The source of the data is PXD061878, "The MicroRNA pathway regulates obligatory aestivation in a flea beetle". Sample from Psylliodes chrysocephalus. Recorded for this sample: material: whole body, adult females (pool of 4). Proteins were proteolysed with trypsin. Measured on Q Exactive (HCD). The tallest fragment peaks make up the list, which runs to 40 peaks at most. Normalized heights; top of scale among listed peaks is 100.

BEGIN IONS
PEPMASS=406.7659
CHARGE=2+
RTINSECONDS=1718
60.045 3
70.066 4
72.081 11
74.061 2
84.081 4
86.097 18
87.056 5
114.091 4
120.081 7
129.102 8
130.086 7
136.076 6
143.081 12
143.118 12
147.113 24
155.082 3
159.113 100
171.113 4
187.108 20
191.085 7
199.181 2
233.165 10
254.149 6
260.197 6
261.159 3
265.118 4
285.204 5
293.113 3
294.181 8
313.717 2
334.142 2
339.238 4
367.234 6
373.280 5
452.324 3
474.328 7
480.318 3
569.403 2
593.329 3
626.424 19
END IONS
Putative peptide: SVGPVLIK [0.99]
Mods: none
Formula: C38H69N9O10
Calculated monoisotopic mass: 811.5167 Da
Share of listed intensity explained: 69%
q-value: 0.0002
Observed mass: 811.517 Da
Fragment annotation:
60.045	a1
70.066	immonium P
72.081	immonium V
84.081	immonium K-17
86.097	immonium L/I
129.102	y1-18
130.086	y1-17
147.113	y1
155.082	GP internal
159.113	a2
187.108	b2
254.149	VGP internal
260.197	y2
285.204	y5^2
313.717	y6^2
367.234	GPVL internal
373.280	y3
569.403	y5
626.424	y6